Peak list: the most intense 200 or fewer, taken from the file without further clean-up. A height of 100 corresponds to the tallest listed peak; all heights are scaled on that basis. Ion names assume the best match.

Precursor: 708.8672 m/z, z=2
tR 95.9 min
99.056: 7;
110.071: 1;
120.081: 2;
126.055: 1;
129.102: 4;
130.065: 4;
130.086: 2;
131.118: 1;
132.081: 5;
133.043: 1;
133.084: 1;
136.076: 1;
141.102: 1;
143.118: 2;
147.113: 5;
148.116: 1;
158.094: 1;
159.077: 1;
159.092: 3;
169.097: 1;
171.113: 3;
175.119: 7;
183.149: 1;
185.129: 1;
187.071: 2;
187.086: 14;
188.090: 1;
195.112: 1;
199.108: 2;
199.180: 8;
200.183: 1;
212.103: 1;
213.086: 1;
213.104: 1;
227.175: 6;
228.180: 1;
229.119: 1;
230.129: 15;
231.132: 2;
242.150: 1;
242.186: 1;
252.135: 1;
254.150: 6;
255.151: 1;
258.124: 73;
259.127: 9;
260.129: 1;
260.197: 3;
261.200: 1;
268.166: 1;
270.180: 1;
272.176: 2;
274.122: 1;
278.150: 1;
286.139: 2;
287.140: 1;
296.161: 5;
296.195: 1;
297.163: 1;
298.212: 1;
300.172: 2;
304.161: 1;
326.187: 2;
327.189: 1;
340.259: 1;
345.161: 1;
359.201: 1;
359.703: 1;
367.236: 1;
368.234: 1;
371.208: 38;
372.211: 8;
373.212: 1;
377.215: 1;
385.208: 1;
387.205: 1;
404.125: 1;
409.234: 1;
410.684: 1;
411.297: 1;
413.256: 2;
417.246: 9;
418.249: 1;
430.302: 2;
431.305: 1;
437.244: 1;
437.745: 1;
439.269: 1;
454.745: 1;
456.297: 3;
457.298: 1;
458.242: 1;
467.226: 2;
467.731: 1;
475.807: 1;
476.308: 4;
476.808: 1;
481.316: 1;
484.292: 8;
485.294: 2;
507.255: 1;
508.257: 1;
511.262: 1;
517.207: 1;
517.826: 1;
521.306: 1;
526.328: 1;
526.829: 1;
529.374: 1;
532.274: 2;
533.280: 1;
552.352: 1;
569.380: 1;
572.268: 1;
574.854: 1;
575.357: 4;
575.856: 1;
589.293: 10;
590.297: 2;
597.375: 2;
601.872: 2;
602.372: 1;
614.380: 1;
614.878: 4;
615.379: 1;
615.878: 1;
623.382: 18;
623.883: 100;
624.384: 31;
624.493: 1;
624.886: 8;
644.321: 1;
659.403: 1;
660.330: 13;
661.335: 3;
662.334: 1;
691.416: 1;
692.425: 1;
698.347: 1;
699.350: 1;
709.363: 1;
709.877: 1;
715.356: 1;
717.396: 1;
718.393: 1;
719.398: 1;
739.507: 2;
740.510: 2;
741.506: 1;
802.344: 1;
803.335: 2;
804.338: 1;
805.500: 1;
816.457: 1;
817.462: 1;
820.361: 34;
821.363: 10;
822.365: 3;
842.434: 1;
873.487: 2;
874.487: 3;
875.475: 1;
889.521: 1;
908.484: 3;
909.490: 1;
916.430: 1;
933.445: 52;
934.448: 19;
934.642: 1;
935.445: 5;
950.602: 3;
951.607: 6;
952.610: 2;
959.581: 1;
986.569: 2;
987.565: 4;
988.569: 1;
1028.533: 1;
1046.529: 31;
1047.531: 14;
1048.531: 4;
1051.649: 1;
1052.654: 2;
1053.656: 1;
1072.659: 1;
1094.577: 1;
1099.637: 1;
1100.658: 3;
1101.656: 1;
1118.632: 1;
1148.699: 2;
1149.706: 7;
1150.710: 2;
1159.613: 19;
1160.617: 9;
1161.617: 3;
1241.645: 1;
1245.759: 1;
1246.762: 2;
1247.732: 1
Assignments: 175.119 -> y1; 304.161 -> y2; 417.246 -> y3; 532.274 -> y4; 589.293 -> y5; 660.330 -> y6; 820.361 -> y7; 410.684 -> y7^2; 933.445 -> y8; 467.226 -> y8^2; 1046.529 -> y9; 1159.613 -> y10; 258.124 -> b2; 371.208 -> b3; 484.292 -> b4; 597.375 -> b5; 158.094 -> y1-NH3; 572.268 -> y5-NH3; 802.344 -> y7-H2O; 803.335 -> y7-NH3; 230.129 -> a2; 456.297 -> a4; 569.380 -> a5; 199.180 -> internal LI-CO; 227.175 -> internal LI; 229.119 -> internal DL; 272.176 -> internal WL-CO; 274.122 -> internal LC[+57.0215]; 286.139 -> internal GDL; 300.172 -> internal WL; 340.259 -> internal LIL; 345.161 -> internal LC[+57.0215]A; 387.205 -> internal ILC[+57.0215]; 404.125 -> internal C[+57.0215]AGD; 413.256 -> internal WLI; 458.242 -> internal ILC[+57.0215]A; 133.043 -> imm C(cam); 159.092 -> imm W; 200.183 -> internal LI-CO M+1; 228.180 -> internal LI M+1; 231.132 -> a2 M+1; 259.127 -> b2 M+1; 260.129 -> b2 M+2; 287.140 -> internal GDL M+1; 372.211 -> b3 M+1; 373.212 -> b3 M+2; 418.249 -> y3 M+1; 457.298 -> a4 M+1; 467.731 -> y8^2 M+1; 485.294 -> b4 M+1; 533.280 -> y4 M+1; 590.297 -> y5 M+1; 661.335 -> y6 M+1; 662.334 -> y6 M+2; 804.338 -> y7-NH3 M+1; 821.363 -> y7 M+1; 822.365 -> y7 M+2; 934.448 -> y8 M+1; 935.445 -> y8 M+2; 1047.531 -> y9 M+1; 1048.531 -> y9 M+2; 1160.617 -> y10 M+1; 1161.617 -> y10 M+2
ID: AWLILC[+57.0215]AGDLER
How sure: 0.50
Not ruled out: AWLLLC[+57.0215]AGDLER - 0.50
Precursor neutral mass: 1415.720 Da

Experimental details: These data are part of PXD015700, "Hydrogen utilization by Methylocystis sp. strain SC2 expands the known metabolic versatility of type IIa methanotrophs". organism=Methylocystis hydrogenophila. Experimental condition: strain: SC2; material: cells. Protease for the digest: trypsin. Recorded on Q Exactive.